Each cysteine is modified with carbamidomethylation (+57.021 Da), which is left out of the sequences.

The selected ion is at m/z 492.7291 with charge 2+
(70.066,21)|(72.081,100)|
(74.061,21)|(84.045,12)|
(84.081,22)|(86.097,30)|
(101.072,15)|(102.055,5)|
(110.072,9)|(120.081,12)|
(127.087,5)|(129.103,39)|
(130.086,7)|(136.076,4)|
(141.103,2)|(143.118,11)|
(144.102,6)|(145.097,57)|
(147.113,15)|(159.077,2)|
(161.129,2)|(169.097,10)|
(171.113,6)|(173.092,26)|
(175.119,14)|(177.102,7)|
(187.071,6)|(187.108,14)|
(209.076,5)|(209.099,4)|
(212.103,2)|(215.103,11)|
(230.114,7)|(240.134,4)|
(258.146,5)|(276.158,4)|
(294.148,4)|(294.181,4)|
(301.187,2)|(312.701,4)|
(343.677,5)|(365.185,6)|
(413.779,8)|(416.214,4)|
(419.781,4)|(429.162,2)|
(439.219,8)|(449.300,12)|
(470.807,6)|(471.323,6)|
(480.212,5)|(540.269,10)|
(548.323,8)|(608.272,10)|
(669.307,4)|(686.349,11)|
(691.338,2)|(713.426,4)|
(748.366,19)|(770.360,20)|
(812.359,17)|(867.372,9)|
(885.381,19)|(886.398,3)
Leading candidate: TAGFQDAM[+15.9949]K (high, 99%)
Modified residues: oxidation on M8
Chemical formula: C41H65N11O15S
Monoisotopic mass: 983.4382 Da
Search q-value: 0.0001
Order not shown by the fragments: T1-A2
Fragment assignments: [(74.06, "a1"), (84.05, "Imm-Q-NH3"), (84.08, "Imm-K-NH3"), (101.07, "Imm-Q"), (120.08, "Imm-F"), (129.10, "y1-H2O"), (130.09, "y1-NH3"), (145.10, "a2"), (147.11, "y1"), (173.09, "b2"), (212.10, "b3-H2O"), (230.11, "b3"), (294.15, "y2"), (301.19, "y3-CH4SO"), (365.19, "y3"), (416.21, "y4-CH4SO"), (480.21, "y4"), (608.27, "y5"), (691.34, "y6-CH4SO"), (748.37, "y7-CH4SO"), (812.36, "y7")]

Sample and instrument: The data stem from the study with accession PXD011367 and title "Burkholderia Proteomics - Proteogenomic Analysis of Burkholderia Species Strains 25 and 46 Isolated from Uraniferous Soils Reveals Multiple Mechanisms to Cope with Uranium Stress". The sample derives from Burkholderia sp. H5.7(2011). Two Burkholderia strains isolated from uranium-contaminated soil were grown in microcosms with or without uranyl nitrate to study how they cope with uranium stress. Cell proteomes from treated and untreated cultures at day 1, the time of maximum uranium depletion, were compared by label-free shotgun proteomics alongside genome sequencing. Recorded for this sample: strain: SRS-46; genome: SAMN08567954; material: cells; treatment: untreated (no uranium); dose: 0 µM uranium; time: 1 day; medium: 4 M medium with 0.04% yeast extract. Protease used: trypsin. Note that the instrument was Q Exactive.